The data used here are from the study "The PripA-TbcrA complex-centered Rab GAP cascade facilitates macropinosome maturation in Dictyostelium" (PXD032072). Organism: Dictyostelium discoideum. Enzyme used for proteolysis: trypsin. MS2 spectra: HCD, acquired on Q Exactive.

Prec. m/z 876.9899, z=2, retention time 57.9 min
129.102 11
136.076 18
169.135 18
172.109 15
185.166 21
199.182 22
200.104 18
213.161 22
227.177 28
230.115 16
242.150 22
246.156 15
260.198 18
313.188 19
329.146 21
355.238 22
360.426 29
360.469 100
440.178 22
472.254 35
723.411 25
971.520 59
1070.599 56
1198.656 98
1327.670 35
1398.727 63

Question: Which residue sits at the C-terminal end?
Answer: That is lysine (K).

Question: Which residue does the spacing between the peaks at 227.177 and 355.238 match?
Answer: The residue matching the gap of 128.061 is glutamine (Q), residue mass 128.059.

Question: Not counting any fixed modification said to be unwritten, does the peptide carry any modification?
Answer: No reportable modification.

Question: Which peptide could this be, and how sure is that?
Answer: ILQAEGAVFTSYNVLK
How sure: very high

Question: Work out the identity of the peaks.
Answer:
y11: 1198.656
y13: 1398.727
y8: 971.520
y9: 1070.599
y12: 1327.670
b2: 227.177
y6: 723.411
b3: 355.238
a2: 199.182
int LQ: 242.150
int VL: 213.161
int VL-CO: 185.166
int QAE: 329.146
int LQA: 313.188
y2: 260.198
int QA: 200.104
Y immonium: 136.076
int QA-CO: 172.109
y1-H2O: 129.102

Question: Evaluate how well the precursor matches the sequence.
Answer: Calculated m/z 876.9802 implies an error of +11.1 ppm.